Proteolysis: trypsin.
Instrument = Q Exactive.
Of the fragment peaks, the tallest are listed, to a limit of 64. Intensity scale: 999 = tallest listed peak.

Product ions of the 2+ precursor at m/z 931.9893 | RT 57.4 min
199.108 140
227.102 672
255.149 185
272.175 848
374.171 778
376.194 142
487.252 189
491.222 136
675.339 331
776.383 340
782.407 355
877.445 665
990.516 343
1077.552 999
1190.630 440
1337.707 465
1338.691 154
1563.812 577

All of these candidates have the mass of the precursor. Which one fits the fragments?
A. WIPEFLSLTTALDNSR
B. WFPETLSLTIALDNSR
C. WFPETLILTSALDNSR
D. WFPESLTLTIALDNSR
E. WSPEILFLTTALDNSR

A, peptide WIPEFLSLTTALDNSR.

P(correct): 99%
Fragment annotation: 376.194 y3+ | 491.222 y4+ | 675.339 y6+ | 776.383 y7+ | 877.445 y8+ | 990.516 y9+ | 1077.552 y10+ | 1190.630 y11+ | 1337.707 y12+ | 1563.812 y14+ | 782.407 y14++ | 487.252 y9-NH3++ | 272.175 a2+ | 199.108 internal-PE-CO | 227.102 internal-PE | 374.171 internal-PEF